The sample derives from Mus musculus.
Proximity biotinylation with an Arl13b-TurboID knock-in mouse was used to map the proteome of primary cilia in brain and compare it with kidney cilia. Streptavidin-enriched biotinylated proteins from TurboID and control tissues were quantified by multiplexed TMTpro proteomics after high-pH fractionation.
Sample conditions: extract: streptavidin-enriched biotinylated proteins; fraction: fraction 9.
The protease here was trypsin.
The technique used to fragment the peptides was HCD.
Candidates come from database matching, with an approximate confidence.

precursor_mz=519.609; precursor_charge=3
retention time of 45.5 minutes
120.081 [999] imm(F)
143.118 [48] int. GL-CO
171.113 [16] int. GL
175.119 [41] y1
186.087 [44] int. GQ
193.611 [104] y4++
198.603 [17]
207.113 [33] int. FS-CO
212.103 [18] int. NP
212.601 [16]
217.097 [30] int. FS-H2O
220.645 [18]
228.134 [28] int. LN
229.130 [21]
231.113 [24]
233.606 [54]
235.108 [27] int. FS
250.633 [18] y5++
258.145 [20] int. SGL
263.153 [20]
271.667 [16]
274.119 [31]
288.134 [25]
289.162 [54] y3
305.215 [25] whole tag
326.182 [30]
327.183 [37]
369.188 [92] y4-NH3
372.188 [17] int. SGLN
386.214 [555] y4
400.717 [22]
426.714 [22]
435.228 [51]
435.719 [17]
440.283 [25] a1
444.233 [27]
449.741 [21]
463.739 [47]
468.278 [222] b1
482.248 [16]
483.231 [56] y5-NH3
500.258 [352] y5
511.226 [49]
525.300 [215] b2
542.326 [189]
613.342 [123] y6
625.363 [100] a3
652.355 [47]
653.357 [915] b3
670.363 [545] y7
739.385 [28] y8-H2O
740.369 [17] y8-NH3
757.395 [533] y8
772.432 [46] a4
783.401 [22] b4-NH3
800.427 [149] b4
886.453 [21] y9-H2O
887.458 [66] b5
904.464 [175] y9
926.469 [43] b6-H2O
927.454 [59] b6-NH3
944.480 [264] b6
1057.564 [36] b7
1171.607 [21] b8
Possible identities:
1. [TMTpro]-YGQFSGLNPGGR (0.99)
PTMs: a TMTpro tag on the N-terminus
Intensity explained: 88%
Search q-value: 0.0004
Species: Mus musculus
Residues the ladder does not order: none